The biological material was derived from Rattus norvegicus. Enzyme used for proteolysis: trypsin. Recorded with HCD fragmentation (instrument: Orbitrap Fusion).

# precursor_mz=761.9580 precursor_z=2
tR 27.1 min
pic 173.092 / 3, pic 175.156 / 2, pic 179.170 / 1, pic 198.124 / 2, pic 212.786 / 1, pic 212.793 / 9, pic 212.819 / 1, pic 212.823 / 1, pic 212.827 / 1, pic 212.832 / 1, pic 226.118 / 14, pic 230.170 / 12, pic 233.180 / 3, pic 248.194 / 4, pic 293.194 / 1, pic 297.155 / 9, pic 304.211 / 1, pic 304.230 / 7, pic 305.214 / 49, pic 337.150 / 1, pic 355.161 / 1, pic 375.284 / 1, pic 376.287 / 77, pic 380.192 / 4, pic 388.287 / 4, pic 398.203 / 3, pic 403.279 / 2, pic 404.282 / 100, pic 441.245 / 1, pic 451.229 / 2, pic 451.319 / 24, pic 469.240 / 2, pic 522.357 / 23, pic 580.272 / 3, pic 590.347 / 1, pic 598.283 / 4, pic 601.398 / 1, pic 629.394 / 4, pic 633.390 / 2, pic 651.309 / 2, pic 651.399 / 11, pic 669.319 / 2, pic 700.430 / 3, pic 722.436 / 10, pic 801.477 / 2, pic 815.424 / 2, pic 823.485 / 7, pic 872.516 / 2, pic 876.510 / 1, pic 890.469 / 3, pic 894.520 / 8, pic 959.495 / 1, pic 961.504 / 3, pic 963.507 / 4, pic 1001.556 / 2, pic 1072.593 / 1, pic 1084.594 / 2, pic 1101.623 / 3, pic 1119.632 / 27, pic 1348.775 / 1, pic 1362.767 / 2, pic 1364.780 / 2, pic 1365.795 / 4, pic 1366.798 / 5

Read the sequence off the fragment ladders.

Precursor at m/z 761.9580 and 2+, hence neutral mass 1521.901 Da.

From a start of water plus a proton (19.018), the y ions read from the C-terminal end:
y1 451.319: +432.301 = K(+304.21)
y2 522.357: +71.038 = A
y3 651.399: +129.042 = E
y4 722.436: +71.037 = A
y5 823.485: +101.049 = T
y6 894.520: +71.035 = A
y8 1119.632: +225.112 = a mass that would fit P + Q
Step from the final y ion to the whole peptide (MH+): 403.28 = V with the terminal +304.21

The b series is read from the N-terminus and starts from a proton (1.007):
b1 404.282: +403.275 = V with the terminal +304.21
b3 629.394: +225.112 = a mass that would fit P + Q
b4 700.430: +71.036 = A
b5 801.477: +101.047 = T
b6 872.516: +71.039 = A
b7 1001.556: +129.040 = E
b8 1072.593: +71.037 = A
Beyond the last b ion, up to the whole peptide (MH+, less water): 432.31 = K(+304.21)

What the steps support is (tmtpro)-V{225.112}ATAEAK(tmtpro); they leave the rest open.

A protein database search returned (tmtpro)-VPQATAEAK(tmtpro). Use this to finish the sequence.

PQ weighs 225.111, for the gap of 225.112.
Peptide mass: 1521.901 Da (calculated).

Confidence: near certain, 99%
Matched peaks: 404.282 is b1, 376.287 is a1, 305.214 is cleaved tag, 1119.632 is y8, 451.319 is y1, 522.357 is y2, 226.118 is int. PQ, 651.399 is y3, 722.436 is y4, 297.155 is int. PQA, 894.520 is y6, 823.485 is y5, 598.283 is int. PQATAE, 629.394 is b3, 1101.623 is y8-H2O, 398.203 is int. PQAT, 173.092 is int. AT, 700.430 is b4, 633.390 is y3-H2O, 198.124 is int. PQ-CO, 801.477 is b5, 1001.556 is b7, 469.240 is int. PQATA, 872.516 is b6, 601.398 is a3, 876.510 is y6-H2O, 1072.593 is b8